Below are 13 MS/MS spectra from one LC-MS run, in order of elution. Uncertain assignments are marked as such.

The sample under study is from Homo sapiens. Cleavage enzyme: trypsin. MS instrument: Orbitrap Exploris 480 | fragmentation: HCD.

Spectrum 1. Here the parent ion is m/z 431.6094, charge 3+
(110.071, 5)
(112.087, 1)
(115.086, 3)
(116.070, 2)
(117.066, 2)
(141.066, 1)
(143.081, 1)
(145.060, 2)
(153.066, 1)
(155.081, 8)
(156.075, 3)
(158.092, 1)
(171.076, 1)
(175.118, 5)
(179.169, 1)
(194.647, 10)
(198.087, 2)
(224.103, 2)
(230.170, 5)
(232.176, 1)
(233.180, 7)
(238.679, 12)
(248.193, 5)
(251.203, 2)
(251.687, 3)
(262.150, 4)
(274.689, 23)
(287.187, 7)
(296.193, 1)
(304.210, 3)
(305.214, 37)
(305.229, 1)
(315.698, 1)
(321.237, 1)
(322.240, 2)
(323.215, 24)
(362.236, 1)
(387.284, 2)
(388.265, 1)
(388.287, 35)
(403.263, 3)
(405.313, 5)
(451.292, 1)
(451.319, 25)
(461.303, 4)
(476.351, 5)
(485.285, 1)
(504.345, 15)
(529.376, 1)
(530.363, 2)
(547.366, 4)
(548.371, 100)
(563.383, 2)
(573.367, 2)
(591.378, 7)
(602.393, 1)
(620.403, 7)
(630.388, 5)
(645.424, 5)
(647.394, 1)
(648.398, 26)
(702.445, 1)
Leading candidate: K[+304.2071]ASGPPK[+304.2071] [60%] / [+304.2071]-KASGPPK[+304.2071] [10%]
Assigned peaks (first sequence):
int(SG-28)	117.066
int(SG)	145.060
int(GP)	155.081
y2^2	274.689
b3-18^2	287.187
b3^2	296.193
whole tag	305.214
b4-18^2	315.698
y3^2	323.215
a1	405.313
y1	451.319
a2	476.351
b2	504.345
y2-18	530.363
y2	548.371
a3	563.383
b3-18	573.367
b3	591.378
a4	620.403
b4-18	630.388
y3	645.424
b4	648.398
y4	702.445

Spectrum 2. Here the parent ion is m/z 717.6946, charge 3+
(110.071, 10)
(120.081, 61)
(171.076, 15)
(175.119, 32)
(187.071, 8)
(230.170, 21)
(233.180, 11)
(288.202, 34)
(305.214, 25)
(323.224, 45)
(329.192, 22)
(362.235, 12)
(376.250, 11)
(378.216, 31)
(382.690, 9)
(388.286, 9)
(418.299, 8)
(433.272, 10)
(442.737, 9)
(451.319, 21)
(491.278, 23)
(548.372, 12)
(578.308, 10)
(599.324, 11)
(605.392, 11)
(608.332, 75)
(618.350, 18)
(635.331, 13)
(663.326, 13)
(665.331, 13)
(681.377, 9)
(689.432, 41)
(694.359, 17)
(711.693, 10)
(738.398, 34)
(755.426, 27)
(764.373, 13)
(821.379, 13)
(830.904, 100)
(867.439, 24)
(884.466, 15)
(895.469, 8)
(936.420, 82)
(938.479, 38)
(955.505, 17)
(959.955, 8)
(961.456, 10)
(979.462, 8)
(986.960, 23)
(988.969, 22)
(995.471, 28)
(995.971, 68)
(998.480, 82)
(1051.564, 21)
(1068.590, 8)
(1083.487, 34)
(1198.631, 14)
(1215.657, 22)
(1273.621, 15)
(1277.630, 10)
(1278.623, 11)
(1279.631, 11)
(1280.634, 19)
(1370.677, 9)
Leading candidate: [+304.2071]-ADSGEGDFLAEGGGVRGPR [99%]
Elemental formula: C84[13C]7H144N26[15N]2O32 | Theoretical neutral mass: 2150.0677 Da | Mass error: -2.7 ppm | Intensity explained: 56% | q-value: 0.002 | Protein's organism: Homo sapiens | Stretches of unproven order: G6-D7, G12-R16, G17-P18
Assigned peaks:
F immonium	120.081
y1	175.119
int(GE)	187.071
whole tag	305.214
y3	329.192
b1	376.250
y8^2	378.216
y9^2	442.737
b2	491.278
b3	578.308
y12-18^2	599.324
y12^2	608.332
b4	635.331
y7-17	681.377
y14^2	694.359
prec-18^3	711.693
y8-17	738.398
y8	755.426
b5	764.373
y17^2	830.904
y9-17	867.439
y9	884.466
b7	936.420
y10-17	938.479
y10	955.505
y11-17	1051.564
y11	1068.590
b8	1083.487
y12-17	1198.631
y12	1215.657
y14-17	1370.677

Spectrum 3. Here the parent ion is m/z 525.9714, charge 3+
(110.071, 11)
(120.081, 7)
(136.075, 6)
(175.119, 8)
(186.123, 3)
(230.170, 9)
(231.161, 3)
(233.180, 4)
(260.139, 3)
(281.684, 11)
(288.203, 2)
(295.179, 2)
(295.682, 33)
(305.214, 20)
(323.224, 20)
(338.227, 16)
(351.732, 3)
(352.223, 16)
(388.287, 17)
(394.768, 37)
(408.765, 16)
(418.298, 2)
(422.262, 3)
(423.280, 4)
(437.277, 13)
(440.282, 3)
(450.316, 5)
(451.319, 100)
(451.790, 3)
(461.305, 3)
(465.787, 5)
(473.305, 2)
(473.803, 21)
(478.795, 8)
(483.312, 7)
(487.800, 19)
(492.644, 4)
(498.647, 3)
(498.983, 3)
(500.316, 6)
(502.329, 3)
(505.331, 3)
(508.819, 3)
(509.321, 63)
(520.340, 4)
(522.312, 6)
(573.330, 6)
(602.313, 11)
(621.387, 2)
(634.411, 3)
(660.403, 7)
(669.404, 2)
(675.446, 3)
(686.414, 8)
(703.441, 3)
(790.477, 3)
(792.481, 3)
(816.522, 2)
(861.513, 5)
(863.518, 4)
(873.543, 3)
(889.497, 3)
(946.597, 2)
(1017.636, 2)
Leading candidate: [+304.2071]-REILGTC[+47.9847]K[+304.2071] [90%]
Elemental formula: C54[13C]14H120N14[15N]4O21S | Theoretical neutral mass: 1574.8947 Da | Mass error: -1.5 ppm | Intensity explained: 43% | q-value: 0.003 | Protein's organism: Homo sapiens | Stretches of unproven order: none
Assigned peaks:
b1^2	231.161
b2^2	295.682
whole tag	305.214
b3^2	352.223
b4^2	408.765
b5^2	437.277
y1	451.319
b6-18^2	478.795
b6^2	487.800
b2-17	573.330
y2	602.313
a3	675.446
b3-17	686.414
b3	703.441
b4	816.522
b5	873.543

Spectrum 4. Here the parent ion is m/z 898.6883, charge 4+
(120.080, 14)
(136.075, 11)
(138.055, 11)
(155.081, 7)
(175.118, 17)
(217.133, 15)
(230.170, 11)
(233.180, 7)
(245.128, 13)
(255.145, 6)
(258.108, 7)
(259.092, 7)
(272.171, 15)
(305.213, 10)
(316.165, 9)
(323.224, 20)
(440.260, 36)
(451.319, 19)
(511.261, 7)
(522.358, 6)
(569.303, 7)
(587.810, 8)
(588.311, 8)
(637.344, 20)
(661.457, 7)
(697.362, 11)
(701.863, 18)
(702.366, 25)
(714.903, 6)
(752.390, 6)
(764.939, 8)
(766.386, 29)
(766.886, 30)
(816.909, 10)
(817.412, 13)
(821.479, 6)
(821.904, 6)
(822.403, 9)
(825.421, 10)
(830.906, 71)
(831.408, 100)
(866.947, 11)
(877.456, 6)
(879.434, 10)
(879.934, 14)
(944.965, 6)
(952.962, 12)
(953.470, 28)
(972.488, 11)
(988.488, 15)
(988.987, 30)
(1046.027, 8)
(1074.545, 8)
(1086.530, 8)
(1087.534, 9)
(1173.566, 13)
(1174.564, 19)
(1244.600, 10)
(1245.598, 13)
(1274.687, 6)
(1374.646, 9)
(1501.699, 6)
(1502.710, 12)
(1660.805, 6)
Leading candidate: [+304.2071]-QRDQGEVGVEEEPFALGAEASNFQQEPAPR at M+2 [95%]
Elemental formula: C148[13C]7H238N42[15N]2O54 | Theoretical neutral mass: 3588.7406 Da | Intensity explained: 79% | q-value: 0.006 | Protein's organism: Homo sapiens | Stretches of unproven order: Q1-G8, G17-E19, P27-A28
Assigned peaks:
F immonium	120.080
y1	175.118
int(PF-28)	217.133
int(PF)	245.128
y2-17	255.145
int(QE)	258.108
int(EE)	259.092
y2	272.171
whole tag	305.213
int(PFA)	316.165
y4	440.260
y5	569.303
b8^2	587.810
b8^2 iso1	588.311
b9^2	637.344
y6	697.362
b10^2	701.863
b10^2 iso1	702.366
b11^2	766.386
b11^2 iso1	766.886
b12-18^2	821.904
b12-18^2 iso1	822.403
y7	825.421
b12^2	830.906
b12^2 iso1	831.408
b13^2	879.434
b13^2 iso1	879.934
b14^2	952.962
b14^2 iso1	953.470
y8	972.488
b15^2	988.488
b15^2 iso1	988.987
y9	1086.530
y9 iso1	1087.534
y10	1173.566
y10 iso1	1174.564
y11	1244.600
y11 iso1	1245.598
b23-17^2	1374.646
y14	1501.699
b25-17^2	1502.710
b12	1660.805

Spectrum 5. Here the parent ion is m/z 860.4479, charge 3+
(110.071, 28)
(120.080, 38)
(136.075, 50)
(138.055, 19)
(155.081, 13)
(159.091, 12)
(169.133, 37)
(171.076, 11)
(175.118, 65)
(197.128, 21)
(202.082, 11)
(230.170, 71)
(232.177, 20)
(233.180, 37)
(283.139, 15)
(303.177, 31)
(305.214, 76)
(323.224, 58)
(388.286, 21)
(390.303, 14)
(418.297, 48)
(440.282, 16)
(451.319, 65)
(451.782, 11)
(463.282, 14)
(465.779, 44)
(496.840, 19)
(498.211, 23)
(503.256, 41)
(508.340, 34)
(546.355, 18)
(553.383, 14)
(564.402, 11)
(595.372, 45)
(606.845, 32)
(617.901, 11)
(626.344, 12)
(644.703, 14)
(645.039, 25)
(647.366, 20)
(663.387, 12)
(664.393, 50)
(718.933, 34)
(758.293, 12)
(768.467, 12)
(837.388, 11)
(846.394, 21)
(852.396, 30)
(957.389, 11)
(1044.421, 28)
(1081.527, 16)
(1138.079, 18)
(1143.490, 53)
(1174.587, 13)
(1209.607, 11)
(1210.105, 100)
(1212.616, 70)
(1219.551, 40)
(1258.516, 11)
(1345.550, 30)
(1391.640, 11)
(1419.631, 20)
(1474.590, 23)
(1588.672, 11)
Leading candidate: unidentified

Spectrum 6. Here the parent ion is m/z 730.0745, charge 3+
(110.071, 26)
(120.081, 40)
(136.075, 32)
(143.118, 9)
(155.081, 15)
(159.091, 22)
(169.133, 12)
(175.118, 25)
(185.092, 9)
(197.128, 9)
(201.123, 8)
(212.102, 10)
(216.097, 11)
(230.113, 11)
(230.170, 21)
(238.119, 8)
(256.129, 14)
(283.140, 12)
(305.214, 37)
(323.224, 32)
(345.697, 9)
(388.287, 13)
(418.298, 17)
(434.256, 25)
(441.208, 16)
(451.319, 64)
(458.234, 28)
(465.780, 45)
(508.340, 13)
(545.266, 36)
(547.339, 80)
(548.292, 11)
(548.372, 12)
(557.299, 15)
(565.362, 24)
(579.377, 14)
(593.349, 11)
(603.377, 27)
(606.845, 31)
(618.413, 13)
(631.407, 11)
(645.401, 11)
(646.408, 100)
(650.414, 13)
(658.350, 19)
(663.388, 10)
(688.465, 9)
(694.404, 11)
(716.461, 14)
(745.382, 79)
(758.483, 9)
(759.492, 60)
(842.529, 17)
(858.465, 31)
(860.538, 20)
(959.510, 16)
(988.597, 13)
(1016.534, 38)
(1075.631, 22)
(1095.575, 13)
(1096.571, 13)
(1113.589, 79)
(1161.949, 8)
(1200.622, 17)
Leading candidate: none found

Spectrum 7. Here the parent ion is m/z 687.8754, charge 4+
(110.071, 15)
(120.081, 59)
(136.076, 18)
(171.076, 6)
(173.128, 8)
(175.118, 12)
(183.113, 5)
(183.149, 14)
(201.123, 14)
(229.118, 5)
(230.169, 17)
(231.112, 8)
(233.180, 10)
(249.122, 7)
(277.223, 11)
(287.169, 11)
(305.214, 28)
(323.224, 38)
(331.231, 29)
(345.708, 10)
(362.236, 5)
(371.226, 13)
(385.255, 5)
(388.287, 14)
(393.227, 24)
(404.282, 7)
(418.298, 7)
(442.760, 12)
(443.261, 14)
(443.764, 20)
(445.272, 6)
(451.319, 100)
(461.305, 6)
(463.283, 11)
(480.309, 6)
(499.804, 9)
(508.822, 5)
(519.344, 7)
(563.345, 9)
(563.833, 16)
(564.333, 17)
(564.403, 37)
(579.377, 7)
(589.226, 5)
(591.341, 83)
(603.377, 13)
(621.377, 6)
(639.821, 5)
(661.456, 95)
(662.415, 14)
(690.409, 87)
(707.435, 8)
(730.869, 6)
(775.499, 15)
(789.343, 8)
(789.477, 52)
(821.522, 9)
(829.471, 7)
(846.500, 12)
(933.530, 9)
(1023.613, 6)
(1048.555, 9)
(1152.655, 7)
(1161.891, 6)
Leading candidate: [+304.2071]-GTQVVGSDM[+15.9949]TVTVEFTNPLK[+304.2071] at M+1 [99%]
Elemental formula: C108[13C]14H201N25[15N]4O39S | Theoretical neutral mass: 2746.4708 Da | Intensity explained: 64% | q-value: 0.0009 | Protein's organism: Homo sapiens | Stretches of unproven order: M9-V13, F15-T16
Assigned peaks:
F immonium	120.081
int(TV-28)	173.128
int(TV-18)	183.113
int(TV)	201.123
int(VE)	229.118
int(FT-18)	231.112
int(FT)	249.122
whole tag	305.214
y3^2	331.231
b1	362.236
b2-18	445.272
y1	451.319
b2	463.283
a3	563.345
y2	564.403
b3	591.341
y3	661.456
a4	662.415
b4	690.409
y4	775.499
b5	789.477
b6-17	829.471
b6	846.500
b7	933.530
y6	1023.613
b8	1048.555
y7	1152.655

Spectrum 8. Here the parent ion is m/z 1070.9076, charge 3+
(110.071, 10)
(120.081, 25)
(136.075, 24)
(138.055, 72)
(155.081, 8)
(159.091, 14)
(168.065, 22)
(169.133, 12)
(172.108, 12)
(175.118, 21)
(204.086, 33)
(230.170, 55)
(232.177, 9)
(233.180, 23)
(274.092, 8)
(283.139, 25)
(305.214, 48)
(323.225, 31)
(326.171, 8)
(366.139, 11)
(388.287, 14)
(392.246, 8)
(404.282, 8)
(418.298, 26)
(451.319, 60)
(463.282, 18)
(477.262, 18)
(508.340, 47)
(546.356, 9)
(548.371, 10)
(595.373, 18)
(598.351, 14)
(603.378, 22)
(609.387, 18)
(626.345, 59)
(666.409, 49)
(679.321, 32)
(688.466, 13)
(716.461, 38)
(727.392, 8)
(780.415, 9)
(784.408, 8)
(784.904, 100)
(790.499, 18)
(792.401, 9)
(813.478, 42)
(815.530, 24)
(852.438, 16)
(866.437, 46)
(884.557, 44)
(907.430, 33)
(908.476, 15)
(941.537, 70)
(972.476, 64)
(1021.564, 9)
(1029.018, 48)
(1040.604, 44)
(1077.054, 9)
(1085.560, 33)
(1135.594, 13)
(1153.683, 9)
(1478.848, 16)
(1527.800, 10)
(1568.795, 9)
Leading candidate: [+304.2071]-GDSDIDK[+304.2071]NDYPDLIVGAFGTGK[+304.2071] at M+1 [99%]
Elemental formula: C124[13C]21H228N28[15N]6O46 | Theoretical neutral mass: 3208.7074 Da | Intensity explained: 52% | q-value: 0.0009 | Protein's organism: Homo sapiens | Stretches of unproven order: G1-D2, S3-D4, K7-N8, P11-D12, G16-A17
Assigned peaks:
F immonium	120.081
Y immonium	136.075
whole tag	305.214
int(PDL)	326.171
y1	451.319
b2	477.262
y2	508.340
y3	609.387
y4	666.409
b4	679.321
b8^2	727.392
b9^2	784.904
b5	792.401
y5	813.478
b10^2	866.437
b6	907.430
y7	941.537
b12^2	972.476
b13^2	1029.018
y8	1040.604
b14-17^2	1077.054
b14^2	1085.560
y9	1153.683
y12	1478.848
b9	1568.795

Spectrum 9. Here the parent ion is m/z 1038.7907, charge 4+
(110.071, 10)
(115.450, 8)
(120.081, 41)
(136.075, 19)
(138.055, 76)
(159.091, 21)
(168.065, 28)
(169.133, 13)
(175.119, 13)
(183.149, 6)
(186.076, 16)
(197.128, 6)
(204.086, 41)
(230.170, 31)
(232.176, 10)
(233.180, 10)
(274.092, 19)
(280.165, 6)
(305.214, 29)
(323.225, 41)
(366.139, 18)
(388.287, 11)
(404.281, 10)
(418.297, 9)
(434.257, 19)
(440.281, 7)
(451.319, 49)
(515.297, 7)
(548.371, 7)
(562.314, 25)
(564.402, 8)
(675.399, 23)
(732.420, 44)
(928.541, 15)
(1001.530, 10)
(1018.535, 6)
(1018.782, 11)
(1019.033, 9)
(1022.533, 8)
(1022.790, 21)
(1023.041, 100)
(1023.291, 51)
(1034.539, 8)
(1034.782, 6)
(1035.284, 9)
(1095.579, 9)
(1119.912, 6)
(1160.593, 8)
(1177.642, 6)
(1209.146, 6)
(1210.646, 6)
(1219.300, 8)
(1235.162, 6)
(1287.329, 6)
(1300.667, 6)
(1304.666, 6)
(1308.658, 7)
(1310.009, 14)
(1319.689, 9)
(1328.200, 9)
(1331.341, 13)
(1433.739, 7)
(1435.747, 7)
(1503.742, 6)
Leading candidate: [+304.2071]-EQLGPVTQEFWDNLEK[+304.2071]ETEGLRQ[+0.9840]EM[+15.9949]SK[+304.2071] at M+1 [55%] / [+304.2071]-EQLGPVTQEFWDN[+0.9840]LEK[+304.2071]ETEGLRQEM[+15.9949]SK[+304.2071] at M+1 [30%]
Protein's organism: Homo sapiens
Assigned peaks (first sequence):
F immonium	120.081
W immonium	159.091
whole tag	305.214
b1	434.257
y1	451.319
b2	562.314
b3	675.399
b4	732.420
b6	928.541
prec-64^4	1022.533
prec-64^4 iso1	1022.790
y13^2	1095.579
y15^2	1209.146

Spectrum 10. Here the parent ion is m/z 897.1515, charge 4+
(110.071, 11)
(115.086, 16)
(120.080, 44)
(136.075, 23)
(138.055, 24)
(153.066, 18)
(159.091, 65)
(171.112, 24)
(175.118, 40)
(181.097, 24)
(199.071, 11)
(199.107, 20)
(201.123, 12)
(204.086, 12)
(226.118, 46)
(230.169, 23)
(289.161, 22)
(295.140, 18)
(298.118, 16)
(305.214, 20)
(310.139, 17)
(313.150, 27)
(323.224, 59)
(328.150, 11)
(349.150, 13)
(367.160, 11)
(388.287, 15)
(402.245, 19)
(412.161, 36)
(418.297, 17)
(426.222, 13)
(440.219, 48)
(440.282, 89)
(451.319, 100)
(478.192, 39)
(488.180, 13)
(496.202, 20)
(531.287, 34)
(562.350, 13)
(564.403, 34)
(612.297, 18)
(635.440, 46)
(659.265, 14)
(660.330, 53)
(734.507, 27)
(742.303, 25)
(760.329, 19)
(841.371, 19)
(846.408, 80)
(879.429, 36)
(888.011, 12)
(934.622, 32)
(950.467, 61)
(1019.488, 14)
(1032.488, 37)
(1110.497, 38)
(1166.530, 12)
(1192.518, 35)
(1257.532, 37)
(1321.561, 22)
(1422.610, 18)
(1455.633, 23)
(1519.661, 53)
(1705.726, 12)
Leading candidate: [+304.2071]-Q[-17.0265]WNYAC[+57.0215]M[+15.9949]PTPQSLGEPTEC[+57.0215]WWEEINR [40%] / [+304.2071]-QWN[-17.0265]YAC[+57.0215]M[+15.9949]PTPQSLGEPTEC[+57.0215]WWEEINR [25%]
Assigned peaks (first sequence):
Y immonium	136.075
W immonium	159.091
y1	175.118
y2	289.161
int(PQS-18)	295.140
whole tag	305.214
int(EPT-18)	310.139
int(PQS)	313.150
int(EPT)	328.150
int(NYA)	349.150
y3	402.245
int(PTEC[+57.0215])	488.180
y4	531.287
int(PQSLGE)	612.297
y5	660.330
y11^2	760.329
y6	846.408
b4	879.429
b5	950.467
y7	1032.488
b6	1110.497
y8	1192.518
b7	1257.532
y9	1321.561
y10	1422.610
b9	1455.633
y11	1519.661
y13	1705.726

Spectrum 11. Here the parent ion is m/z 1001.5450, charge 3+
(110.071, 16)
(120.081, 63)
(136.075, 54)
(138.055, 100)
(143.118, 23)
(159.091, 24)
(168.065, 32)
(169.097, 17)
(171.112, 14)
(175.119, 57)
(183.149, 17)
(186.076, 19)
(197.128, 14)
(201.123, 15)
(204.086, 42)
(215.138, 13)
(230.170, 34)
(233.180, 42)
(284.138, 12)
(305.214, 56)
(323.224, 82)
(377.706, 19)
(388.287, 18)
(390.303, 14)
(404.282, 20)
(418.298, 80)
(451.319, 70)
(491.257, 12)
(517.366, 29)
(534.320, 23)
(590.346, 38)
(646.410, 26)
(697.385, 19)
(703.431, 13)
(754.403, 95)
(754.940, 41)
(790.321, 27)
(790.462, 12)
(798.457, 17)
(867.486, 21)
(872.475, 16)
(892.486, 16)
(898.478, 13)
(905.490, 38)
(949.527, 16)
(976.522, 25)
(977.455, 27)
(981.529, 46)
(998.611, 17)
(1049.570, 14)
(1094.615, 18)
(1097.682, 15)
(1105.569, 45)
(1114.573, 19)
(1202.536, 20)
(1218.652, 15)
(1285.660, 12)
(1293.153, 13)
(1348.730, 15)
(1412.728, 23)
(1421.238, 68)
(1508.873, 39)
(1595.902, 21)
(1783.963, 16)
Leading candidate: [+304.2071]-IVEGSDAEIGMSPWQVMLFRK[+304.2071] at M+1 [99%]
Elemental formula: C123[13C]14H219N29[15N]4O37S2 | Theoretical neutral mass: 3000.6062 Da | Intensity explained: 36% | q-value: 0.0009 | Protein's organism: Homo sapiens | Stretches of unproven order: G10-M11, P13-Q15, M17-R20
Assigned peaks:
F immonium	120.081
W immonium	159.091
whole tag	305.214
a1	390.303
b1	418.298
y1	451.319
b2	517.366
b3	646.410
b4	703.431
y9^2	754.940
b5	790.462
y10^2	798.457
y12^2	892.486
b6	905.490
b7	976.522
y5	998.611
y6	1097.682
b8	1105.569
b9	1218.652
y9	1508.873
y10	1595.902
y12	1783.963

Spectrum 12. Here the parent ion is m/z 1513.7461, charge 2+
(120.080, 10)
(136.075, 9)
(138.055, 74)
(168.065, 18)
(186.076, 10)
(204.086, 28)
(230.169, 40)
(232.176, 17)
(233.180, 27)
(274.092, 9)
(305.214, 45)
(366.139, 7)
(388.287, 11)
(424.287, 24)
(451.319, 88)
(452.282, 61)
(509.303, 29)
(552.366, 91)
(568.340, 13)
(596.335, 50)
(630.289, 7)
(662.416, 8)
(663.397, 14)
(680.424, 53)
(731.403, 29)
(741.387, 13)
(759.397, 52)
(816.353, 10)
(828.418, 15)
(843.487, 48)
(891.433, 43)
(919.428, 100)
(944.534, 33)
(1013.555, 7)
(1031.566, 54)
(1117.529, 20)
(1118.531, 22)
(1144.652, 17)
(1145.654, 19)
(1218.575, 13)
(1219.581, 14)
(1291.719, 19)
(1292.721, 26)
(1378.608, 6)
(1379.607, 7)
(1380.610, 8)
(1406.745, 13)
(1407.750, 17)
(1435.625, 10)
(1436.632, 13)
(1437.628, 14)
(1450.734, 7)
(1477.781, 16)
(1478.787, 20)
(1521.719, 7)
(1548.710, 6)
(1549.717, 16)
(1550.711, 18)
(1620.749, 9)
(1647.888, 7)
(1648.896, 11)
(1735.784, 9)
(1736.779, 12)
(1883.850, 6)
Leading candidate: [+304.2071]-FGSYC[+57.0215]PTTC[+57.0215]GIADFLSTYQTK[+304.2071] at M+1 [99%]
Elemental formula: C123[13C]14H207N27[15N]4O41S2 | Theoretical neutral mass: 3024.4858 Da | Intensity explained: 79% | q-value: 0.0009 | Protein's organism: Homo sapiens | Stretches of unproven order: P6-T7
Assigned peaks:
F immonium	120.080
Y immonium	136.075
whole tag	305.214
a1	424.287
y1	451.319
b1	452.282
b2	509.303
y2	552.366
a3	568.340
b3	596.335
int(PTTC[+57.0215]GI)	630.289
y3-18	662.416
y3-17	663.397
y3	680.424
a4	731.403
b4-18	741.387
b4	759.397
y4	843.487
a5	891.433
b5	919.428
y5	944.534
y6-18	1013.555
y6	1031.566
b7	1117.529
b7 iso1	1118.531
y7	1144.652
y7 iso1	1145.654
b8	1218.575
b8 iso1	1219.581
y8	1291.719
y8 iso1	1292.721
b9	1378.608
b9 iso1	1379.607
b9 iso2	1380.610
y9	1406.745
y9 iso1	1407.750
b10	1435.625
b10 iso1	1436.632
b10 iso2	1437.628
y10	1477.781
y10 iso1	1478.787
b11	1548.710
b11 iso1	1549.717
b11 iso2	1550.711
y12	1647.888
y12 iso1	1648.896

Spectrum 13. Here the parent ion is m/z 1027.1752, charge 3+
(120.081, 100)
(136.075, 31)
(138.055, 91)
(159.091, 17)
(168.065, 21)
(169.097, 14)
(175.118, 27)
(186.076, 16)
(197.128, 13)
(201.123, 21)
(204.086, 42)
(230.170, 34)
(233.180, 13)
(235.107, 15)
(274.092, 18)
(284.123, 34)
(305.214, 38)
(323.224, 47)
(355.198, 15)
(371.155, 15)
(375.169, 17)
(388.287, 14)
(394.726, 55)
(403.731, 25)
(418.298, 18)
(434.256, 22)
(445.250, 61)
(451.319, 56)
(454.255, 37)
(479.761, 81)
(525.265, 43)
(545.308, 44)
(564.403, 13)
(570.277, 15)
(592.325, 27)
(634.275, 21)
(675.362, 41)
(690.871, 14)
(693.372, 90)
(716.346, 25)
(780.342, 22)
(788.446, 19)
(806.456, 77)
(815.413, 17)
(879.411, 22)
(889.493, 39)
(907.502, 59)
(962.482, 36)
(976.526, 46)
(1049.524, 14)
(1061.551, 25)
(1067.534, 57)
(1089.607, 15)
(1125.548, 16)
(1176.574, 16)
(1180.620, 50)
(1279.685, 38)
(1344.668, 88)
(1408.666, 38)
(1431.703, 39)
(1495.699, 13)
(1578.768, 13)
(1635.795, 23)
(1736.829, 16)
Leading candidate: [+304.2071]-ESATITC[+57.0215]LVTGFSPADVFVQW[+15.9949]M[+15.9949]QR [70%]
Assigned peaks:
F immonium	120.081
W immonium	159.091
y1	175.118
int(PAD)	284.123
whole tag	305.214
int(SPAD)	371.155
int(ITC[+57.0215])	375.169
b1	434.256
b3	592.325
y4-18	634.275
b4-18	675.362
b4	693.372
y5-64	716.346
y5	780.342
b5-18	788.446
b5	806.456
y6-64	815.413
y6	879.411
b6-18	889.493
b6	907.502
y7-64	962.482
b7-18	1049.524
y8-64	1061.551
b7	1067.534
y8	1125.548
y9-64	1176.574
b8	1180.620
b9	1279.685
y11-64	1344.668
y11	1408.666
y12-64	1431.703
y12	1495.699
y13-64	1578.768
y14-64	1635.795
y15-64	1736.829